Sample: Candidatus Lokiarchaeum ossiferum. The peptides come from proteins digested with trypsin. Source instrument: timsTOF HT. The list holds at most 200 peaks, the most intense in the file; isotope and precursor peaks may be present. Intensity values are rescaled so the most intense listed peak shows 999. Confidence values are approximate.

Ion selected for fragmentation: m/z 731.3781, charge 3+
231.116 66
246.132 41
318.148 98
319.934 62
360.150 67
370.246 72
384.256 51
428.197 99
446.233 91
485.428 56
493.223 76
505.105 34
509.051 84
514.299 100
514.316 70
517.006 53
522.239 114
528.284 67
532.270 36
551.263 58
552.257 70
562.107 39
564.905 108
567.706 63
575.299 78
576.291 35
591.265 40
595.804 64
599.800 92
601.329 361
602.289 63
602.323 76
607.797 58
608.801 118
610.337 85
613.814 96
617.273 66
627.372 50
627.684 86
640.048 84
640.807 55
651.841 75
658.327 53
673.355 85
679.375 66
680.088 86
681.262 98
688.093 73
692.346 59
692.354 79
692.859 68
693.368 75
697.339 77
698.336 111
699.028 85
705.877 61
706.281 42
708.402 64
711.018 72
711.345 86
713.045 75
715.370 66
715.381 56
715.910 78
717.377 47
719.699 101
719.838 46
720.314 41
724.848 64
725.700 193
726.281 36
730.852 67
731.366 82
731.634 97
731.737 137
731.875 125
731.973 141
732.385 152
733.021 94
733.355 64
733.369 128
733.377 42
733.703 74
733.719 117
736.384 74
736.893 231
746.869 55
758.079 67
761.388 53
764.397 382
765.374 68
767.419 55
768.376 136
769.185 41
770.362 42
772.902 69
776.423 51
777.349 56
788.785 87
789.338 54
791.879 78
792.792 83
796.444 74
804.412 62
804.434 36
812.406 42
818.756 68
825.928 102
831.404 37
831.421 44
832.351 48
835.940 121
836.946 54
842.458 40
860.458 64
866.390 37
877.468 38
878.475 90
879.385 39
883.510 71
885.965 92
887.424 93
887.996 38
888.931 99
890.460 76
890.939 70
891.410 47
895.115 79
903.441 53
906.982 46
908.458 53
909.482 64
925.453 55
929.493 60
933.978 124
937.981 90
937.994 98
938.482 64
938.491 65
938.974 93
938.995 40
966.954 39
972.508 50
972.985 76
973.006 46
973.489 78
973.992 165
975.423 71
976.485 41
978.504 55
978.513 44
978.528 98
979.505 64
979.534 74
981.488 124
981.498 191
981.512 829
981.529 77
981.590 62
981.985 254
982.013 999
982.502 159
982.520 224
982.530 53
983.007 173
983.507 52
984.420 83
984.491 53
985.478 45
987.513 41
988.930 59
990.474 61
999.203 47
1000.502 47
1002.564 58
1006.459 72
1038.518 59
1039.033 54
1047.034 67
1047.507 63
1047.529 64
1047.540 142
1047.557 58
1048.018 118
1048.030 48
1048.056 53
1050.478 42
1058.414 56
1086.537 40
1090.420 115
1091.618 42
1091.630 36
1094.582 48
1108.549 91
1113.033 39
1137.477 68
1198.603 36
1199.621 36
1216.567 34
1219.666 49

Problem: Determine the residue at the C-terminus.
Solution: R, that is, arginine.

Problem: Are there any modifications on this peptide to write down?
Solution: No modification to report.

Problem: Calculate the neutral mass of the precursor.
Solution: Using (m/z − 1.00728) × 3, the mass is 2191.112 Da.

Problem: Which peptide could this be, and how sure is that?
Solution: VMSGFSLNHQLTIYSPIER, very high, 99%

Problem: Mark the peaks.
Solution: y17²⁺ at 981.512, y6 at 764.397, y5 at 601.329, precursor-NH3³⁺ at 725.700, y17-NH3²⁺ iso2 at 973.992, y18²⁺ iso1 at 1047.540, y14²⁺ at 835.940, b5 at 522.239, y4 at 514.299, b3 at 318.148, y16²⁺ at 937.994, y8 at 978.528, y10²⁺ at 610.337, y17-NH3²⁺ iso1 at 973.489, y17-NH3²⁺ at 972.985, y8 iso1 at 979.534, y18²⁺ at 1047.034, b2 at 231.116, y16²⁺ iso1 at 938.491, y7-NH3 at 860.458, y15²⁺ at 909.482, y18²⁺ iso1 at 1047.529, y16-NH3²⁺ at 929.493, y18-NH3²⁺ at 1038.518, b10²⁺ at 551.263, b11²⁺ at 607.797, b12²⁺ at 658.327, y17-H2O²⁺ at 972.508, y10 at 1219.666, b18-H2O²⁺ at 1000.502, y17-H2O²⁺ iso1 at 973.006, y9 at 1091.618, b6-H2O at 591.265, y16²⁺ iso2 at 938.995, y7 at 877.468, b15-NH3²⁺ at 831.404

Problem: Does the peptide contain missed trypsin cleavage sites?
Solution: No site was missed.